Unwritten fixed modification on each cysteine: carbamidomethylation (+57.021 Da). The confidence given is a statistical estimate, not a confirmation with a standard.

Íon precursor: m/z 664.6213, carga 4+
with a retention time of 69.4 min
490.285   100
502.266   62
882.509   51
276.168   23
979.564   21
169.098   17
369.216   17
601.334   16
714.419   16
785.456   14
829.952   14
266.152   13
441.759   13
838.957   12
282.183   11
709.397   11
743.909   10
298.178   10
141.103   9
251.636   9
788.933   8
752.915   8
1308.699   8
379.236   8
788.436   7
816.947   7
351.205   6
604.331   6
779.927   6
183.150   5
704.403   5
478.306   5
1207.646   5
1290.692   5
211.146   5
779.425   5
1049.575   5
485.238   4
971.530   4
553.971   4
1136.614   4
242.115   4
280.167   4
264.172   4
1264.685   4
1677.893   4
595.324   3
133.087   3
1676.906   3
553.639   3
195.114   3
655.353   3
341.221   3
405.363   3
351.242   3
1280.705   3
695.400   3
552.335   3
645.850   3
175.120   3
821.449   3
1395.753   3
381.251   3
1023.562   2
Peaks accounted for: [(175.120, "y1+"), (276.168, "y2+"), (502.266, "y4+"), (251.636, "y4++"), (601.334, "y5+"), (714.419, "y6+"), (785.456, "y7+"), (882.509, "y8+"), (441.759, "y8++"), (979.564, "y9+"), (490.285, "y9++"), (169.098, "b2+"), (282.183, "b3+"), (369.216, "b4+"), (1023.562, "b10+"), (1207.646, "b12+"), (604.331, "b12++"), (709.397, "b14++"), (752.915, "b15++"), (788.436, "b16++"), (1676.906, "b17+"), (838.957, "b17++"), (971.530, "b20++"), (485.238, "y4-NH3+"), (264.172, "b3-H2O+"), (351.205, "b4-H2O+"), (595.324, "b12-H2O++"), (743.909, "b15-H2O++"), (779.425, "b16-H2O++"), (779.927, "b16-NH3++"), (829.952, "b17-H2O++"), (141.103, "a2+"), (341.221, "a4+"), (183.150, "internal PL-CO"), (195.114, "internal PP"), (211.146, "internal PL"), (266.152, "internal PPA"), (280.167, "internal PLS-H2O"), (298.178, "internal PLS"), (379.236, "internal PPAL"), (381.251, "internal PALV"), (478.306, "internal PPALV"), (655.353, "internal PSLNSR"), (788.933, "b16++ 13C")]
Best hit: APLSPSLNSRPSPISATPPALVPETR
Conf.: 0.99
Modified residues: none
Elemental formula: C117H195N33O37
Theoretical neutral mass: 2654.4392 Da
Precursor mass error: +6.4 ppm
Matched intensity: 88%
Cleavages seen: 16 of 25
Protein match: F-box only protein 42 (FBXO42, Q6P3S6)
Residues: 362-387
Taxon: Homo sapiens
Precursor neutral mass: 2654.456 Da
Residues the ladder does not order: A1-P2, P5-R10, P11-S12, P13-I14, P23-E24

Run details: The analysed material came from Homo sapiens. Cleaved with trypsin. Fragmentation was done with HCD.